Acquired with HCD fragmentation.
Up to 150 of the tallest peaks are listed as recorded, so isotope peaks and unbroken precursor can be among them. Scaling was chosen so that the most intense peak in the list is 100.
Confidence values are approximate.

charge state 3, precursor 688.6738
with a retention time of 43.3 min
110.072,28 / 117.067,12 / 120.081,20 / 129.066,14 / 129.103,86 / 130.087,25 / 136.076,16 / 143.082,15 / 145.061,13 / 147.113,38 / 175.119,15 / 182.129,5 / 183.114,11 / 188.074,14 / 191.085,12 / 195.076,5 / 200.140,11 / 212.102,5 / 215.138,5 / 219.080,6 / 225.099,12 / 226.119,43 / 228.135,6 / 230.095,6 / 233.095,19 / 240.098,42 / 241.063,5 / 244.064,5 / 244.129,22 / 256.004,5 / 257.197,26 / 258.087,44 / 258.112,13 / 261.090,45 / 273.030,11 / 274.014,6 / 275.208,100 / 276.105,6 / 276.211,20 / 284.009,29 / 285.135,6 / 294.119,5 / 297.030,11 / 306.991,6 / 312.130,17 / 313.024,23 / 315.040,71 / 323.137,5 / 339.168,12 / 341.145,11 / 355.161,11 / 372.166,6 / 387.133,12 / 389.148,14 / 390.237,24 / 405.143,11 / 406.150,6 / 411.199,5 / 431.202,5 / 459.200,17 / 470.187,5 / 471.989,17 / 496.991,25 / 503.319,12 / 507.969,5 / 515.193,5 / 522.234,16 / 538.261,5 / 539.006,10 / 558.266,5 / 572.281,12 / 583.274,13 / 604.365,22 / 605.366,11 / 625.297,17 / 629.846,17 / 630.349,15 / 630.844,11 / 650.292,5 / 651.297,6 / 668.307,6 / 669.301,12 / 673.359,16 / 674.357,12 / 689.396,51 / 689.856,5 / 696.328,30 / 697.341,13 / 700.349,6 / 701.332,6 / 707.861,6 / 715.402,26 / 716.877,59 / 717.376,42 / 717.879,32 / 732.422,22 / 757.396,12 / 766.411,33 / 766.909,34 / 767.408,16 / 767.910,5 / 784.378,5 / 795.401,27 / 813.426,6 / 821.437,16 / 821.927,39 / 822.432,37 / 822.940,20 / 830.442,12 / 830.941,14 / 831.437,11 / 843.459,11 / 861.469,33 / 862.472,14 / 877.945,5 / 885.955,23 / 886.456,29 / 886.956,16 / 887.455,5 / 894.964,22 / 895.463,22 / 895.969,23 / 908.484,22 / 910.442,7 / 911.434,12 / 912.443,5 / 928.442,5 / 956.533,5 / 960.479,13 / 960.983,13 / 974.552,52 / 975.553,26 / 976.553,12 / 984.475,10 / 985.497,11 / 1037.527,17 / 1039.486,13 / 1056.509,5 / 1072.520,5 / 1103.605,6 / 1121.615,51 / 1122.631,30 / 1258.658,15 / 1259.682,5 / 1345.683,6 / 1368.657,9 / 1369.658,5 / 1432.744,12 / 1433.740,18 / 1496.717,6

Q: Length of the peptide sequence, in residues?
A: The peptide is 18 residues long.

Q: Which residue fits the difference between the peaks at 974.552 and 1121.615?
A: The gap amounts to 147.063; the matching residue is phenylalanine (F) at residue mass 147.068.

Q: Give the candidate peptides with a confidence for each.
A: GSMEQVSSHFLEQTLDKK [99%]

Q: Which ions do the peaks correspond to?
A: y(1) 147.113, y(2) 275.208, y(3) 390.237, y(4) 503.319, y(5) 604.365, y(6) 732.422, y(7) 861.469, y(8) 974.552, y(9) 1121.615, y(10)^2 629.846, y(11)^2 673.359, y(12) 1432.744, y(12)^2 716.877, y(13)^2 766.411, y(14)^2 830.442, y(15)^2 894.964, y(16)^2 960.479, b(2) 145.061, b(3) 276.105, b(4) 405.143, y(1)-H2O 129.103, y(1)-NH3 130.087, y(2)-H2O 257.197, y(6)-NH3 715.402, y(7)-H2O 843.459, y(8)-H2O 956.533, y(9)-H2O 1103.605, y(12)-H2O^2 707.861, y(13)-H2O^2 757.396, y(14)-H2O^2 821.437, y(14)-NH3^2 821.927, y(15)-H2O^2 885.955, y(15)-NH3^2 886.456, b(3)-H2O 258.087, b(4)-H2O 387.133, b(5)-H2O 515.193, a(2) 117.067, int. SM-CO 191.085, int. QV-CO 200.140, int. TL 215.138, int. SM 219.080, int. SH 225.099, int. QV 228.135, int. ME-CO 233.095, int. DK 244.129, int. ME 261.090, int. HF 285.135, int. SSH-H2O 294.119, int. SSH 312.130, int. SHF 372.166, int. MEQ 389.148, int. VSSH 411.199, int. SSHF 459.200, imm H 110.072, imm F 120.081, y(2) isotope 276.211, b(4) isotope 406.150, y(5) isotope 605.366, y(10)^2 isotope 630.349, y(12)^2 isotope 717.376, y(12)^2 2nd isotope 717.879, y(13)^2 isotope 766.909, y(13)^2 2nd isotope 767.408, y(13)^2 3rd isotope 767.910, y(14)-NH3^2 isotope 822.432, y(14)-NH3^2 2nd isotope 822.940, y(14)^2 isotope 830.941, y(14)^2 2nd isotope 831.437, y(7) isotope 862.472, y(15)-NH3^2 isotope 886.956, y(15)-NH3^2 2nd isotope 887.455, y(15)^2 isotope 895.463, y(15)^2 2nd isotope 895.969, y(16)^2 isotope 960.983, y(8) isotope 975.553, y(8) 2nd isotope 976.553, y(12) isotope 1433.740

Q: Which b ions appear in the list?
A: b2, b3 and b4.

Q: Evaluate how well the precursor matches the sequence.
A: The calculated m/z is 688.6737, so the error is +0.1 ppm.

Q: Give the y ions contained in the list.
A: y1, y2, y3, y4, y5, y6, y7, y8, y9, y10, y11, y12, y13, y14, y15 and y16.

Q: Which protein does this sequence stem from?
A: Integrator complex subunit 4 (INTS4, Q96HW7), residues 307 to 324.